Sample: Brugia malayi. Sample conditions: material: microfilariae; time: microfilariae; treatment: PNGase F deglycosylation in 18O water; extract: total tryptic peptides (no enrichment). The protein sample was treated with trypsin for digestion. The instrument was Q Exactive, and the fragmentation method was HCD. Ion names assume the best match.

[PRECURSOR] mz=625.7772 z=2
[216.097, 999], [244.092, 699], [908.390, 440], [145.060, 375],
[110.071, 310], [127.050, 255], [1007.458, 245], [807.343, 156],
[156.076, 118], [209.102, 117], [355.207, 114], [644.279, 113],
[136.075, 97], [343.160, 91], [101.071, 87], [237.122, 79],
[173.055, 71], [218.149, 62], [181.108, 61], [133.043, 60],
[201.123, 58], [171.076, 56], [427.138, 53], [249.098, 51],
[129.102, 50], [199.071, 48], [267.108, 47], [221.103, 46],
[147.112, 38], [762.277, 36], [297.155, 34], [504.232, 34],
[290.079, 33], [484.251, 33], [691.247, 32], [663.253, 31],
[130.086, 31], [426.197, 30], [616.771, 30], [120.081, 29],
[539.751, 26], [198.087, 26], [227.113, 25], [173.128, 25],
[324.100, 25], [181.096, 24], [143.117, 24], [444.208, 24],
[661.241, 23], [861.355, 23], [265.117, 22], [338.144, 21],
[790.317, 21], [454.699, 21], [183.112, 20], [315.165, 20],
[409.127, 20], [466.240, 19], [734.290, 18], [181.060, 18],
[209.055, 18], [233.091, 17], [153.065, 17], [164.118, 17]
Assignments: H immonium at 110.071; y1-H2O at 129.102; y1-NH3 at 130.086; C(cam) immonium at 133.043; Y immonium at 136.075; a1 at 145.060; y1 at 147.112; b1 at 173.055; int. HA-CO at 181.108; y2-NH3 at 201.123; int. HA at 209.102; a2 at 216.097; y2 at 218.149; int. TY-CO at 237.122; b2 at 244.092; int. EH-H2O at 249.098; int. TY at 265.117; int. EH at 267.108; int. C[Carbamidomethyl]E at 290.079; a3 at 315.165; int. YC[Carbamidomethyl] at 324.100; int. EHA at 338.144; b3 at 343.160; y3 at 355.207; int. C[Carbamidomethyl]EH-H2O at 409.127; b4-H2O at 426.197; int. C[Carbamidomethyl]EH at 427.138; b4 at 444.208; y7 2+ at 454.699; y4-H2O at 466.240; y4 at 484.251; y8 2+ at 504.232; y9 2+ at 539.751; precursor-H2O 2+ at 616.771; y5 at 644.279; y6-NH3 at 790.317; y6 at 807.343; y7 at 908.390; y8 at 1007.458
Match: [Carbamidomethyl]-DAVTYC[Carbamidomethyl]EHAK
How sure: 75%
Other possibilities: D[Carbamidomethyl]AVTYC[Carbamidomethyl]EHAK [15%]
Positional isomers that this scan does not fully resolve.